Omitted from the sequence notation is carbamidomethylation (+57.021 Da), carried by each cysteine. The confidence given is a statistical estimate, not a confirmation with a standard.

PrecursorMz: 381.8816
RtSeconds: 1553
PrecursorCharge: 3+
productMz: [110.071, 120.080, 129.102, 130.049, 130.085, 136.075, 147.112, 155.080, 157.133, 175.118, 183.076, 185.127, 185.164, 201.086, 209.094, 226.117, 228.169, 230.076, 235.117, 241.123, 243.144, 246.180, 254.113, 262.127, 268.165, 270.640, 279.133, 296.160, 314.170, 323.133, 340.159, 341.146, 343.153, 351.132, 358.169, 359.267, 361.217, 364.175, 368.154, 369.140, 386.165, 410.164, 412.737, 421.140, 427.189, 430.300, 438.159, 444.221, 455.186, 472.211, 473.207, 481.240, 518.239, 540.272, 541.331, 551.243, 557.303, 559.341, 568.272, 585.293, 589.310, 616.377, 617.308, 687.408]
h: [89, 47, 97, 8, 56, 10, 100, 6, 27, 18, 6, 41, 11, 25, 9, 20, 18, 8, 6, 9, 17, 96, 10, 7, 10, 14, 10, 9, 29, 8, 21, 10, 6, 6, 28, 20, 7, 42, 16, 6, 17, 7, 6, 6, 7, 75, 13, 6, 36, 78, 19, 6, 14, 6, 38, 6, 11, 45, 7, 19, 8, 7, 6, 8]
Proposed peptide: NKDNIEAIVK
Probability correct: 99%
Runners-up: none
Molecular formula: C49H86N14O17; Calculated monoisotopic mass: 1142.6295 Da; Precursor error: -5.7 ppm; Backbone bonds with an ion: 8 of 9; Observed mass: 1142.623 Da
Fragment annotation:
| m/z | ion |
|---|---|
| 129.10 | y1-H2O |
| 130.09 | y1-NH3 |
| 147.11 | y1 |
| 157.13 | internal AI-CO |
| 183.08 | internal EA-H2O |
| 185.13 | internal AI |
| 201.09 | internal EA |
| 226.12 | b2-NH3 |
| 228.17 | y2-H2O |
| 230.08 | internal DN |
| 243.14 | b2 |
| 246.18 | y2 |
| 296.16 | internal IEA-H2O |
| 314.17 | internal IEA |
| 340.16 | b3-H2O |
| 341.15 | b3-NH3 |
| 358.17 | b3 |
| 359.27 | y3 |
| 430.30 | y4 |
| 455.19 | b4-NH3 |
| 472.21 | b4 |
| 541.33 | y5-H2O |
| 557.30 | a5 |
| 559.34 | y5 |
| 568.27 | b5-NH3 |
| 585.29 | b5 |

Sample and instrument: The protease used was trypsin. Recorded with HCD fragmentation (instrument: Orbitrap Exploris 480).